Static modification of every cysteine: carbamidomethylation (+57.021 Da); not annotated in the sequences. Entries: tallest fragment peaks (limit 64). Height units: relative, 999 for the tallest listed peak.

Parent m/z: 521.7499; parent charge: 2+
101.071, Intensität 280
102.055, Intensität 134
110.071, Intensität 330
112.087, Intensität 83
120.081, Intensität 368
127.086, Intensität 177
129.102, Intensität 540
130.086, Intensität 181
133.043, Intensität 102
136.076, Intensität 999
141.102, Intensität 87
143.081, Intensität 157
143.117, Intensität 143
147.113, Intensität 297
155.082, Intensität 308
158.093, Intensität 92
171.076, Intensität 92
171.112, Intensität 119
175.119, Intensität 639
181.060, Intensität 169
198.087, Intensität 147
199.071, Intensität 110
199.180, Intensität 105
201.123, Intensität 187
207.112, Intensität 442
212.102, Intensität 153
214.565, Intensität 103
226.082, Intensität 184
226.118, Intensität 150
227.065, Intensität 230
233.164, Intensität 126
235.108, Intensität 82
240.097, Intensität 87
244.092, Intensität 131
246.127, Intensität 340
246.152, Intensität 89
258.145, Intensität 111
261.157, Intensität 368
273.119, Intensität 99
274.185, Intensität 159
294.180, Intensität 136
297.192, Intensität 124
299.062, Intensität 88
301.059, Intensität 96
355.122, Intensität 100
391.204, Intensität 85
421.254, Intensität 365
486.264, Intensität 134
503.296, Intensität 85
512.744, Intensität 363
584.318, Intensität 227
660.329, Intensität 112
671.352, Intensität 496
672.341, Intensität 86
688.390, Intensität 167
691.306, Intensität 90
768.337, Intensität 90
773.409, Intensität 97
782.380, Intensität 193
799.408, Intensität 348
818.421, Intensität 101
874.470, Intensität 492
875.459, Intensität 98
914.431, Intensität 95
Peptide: QDQSYFVR
Confidence: almost certain, 99%
Calculated mass: 1041.4880 Da; Error: -2.6 ppm; Share of listed intensity explained: 42%; Bond coverage: 7 of 7; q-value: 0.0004; Precursor neutral mass: 1041.485 Da; Stretches of unproven order: none
Peak assignments: y1 at 175.119, y2 at 274.185, y3 at 421.254, y4 at 584.318, y5 at 671.352, y6 at 799.408, y7 at 914.431, b2 at 244.092, y1-NH3 at 158.093, y6-NH3 at 782.380, y6-H2O 2+ at 391.204, b2-H2O at 226.082, b2-NH3 at 227.065, b3-NH3 at 355.122, a1 at 101.071, parent-H2O 2+ at 512.744, Imm-R-NH3 at 112.087, Imm-F at 120.081, Imm-Y at 136.076

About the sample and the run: The origin of the sample is Sus scrofa domesticus. Digestion protease: trypsin. MS2 spectra: HCD, acquired on Q Exactive HF.